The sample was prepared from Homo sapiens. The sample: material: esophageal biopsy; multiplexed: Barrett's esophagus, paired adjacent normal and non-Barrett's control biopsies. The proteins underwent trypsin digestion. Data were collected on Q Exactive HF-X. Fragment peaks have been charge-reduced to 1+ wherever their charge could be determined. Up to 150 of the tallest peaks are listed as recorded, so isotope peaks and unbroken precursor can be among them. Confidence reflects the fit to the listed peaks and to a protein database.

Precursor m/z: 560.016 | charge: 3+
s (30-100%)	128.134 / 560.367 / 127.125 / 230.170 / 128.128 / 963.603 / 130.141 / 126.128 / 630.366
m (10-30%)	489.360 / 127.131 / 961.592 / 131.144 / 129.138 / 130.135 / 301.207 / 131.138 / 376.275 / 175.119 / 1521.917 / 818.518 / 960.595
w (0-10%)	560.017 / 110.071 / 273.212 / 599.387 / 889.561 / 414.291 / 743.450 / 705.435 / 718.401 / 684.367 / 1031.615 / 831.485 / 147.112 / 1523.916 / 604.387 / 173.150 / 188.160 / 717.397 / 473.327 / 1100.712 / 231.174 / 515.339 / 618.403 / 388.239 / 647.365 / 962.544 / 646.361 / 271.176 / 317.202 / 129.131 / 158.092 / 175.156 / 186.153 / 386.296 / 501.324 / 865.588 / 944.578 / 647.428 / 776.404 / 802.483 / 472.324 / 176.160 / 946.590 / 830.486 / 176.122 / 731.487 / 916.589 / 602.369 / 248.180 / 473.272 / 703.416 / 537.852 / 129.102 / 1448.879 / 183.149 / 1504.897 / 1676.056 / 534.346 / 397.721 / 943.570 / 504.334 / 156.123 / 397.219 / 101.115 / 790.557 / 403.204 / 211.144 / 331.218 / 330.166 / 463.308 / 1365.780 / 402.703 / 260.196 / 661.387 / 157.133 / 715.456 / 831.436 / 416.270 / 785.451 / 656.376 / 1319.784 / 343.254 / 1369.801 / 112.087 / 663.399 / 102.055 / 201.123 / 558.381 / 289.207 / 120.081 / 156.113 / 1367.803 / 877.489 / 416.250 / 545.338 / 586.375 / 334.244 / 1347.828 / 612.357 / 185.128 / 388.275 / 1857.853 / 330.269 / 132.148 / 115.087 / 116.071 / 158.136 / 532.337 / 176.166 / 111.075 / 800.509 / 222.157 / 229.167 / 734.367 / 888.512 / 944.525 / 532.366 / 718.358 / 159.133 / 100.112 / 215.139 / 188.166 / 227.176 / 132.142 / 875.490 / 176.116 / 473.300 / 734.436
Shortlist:
1) [TMT6plex]-TLK[TMT6plex]DDLASK[TMT6plex] - 90%
PTMs: a TMT 6/10/11-plex tag on the N-terminus, a TMT 6/10/11-plex tag on K3 and a TMT 6/10/11-plex tag on K9 | Theoretical neutral mass: 1677.0281 Da | Intensity explained: 50% | Protein's organism: Homo sapiens | Order not shown by the fragments: L2-K3
What each peak is: 126.128: reporter ion, 127.125: reporter ion, 127.131: reporter ion, 128.128: reporter ion, 128.134: reporter ion, 129.131: reporter ion, 129.138: reporter ion, 130.135: reporter ion, 130.141: reporter ion, 131.138: reporter ion, 131.144: reporter ion, 132.142: reporter ion isotope, 132.148: reporter ion isotope, 230.170: cleaved tag, 231.174: cleaved tag isotope, 331.218: b1, 376.275: y1, 463.308: y2, 534.346: y3, 560.017: parent+++, 647.428: y4, 877.489: y6, 916.589: b4, 1031.615: b5, 1347.828: y8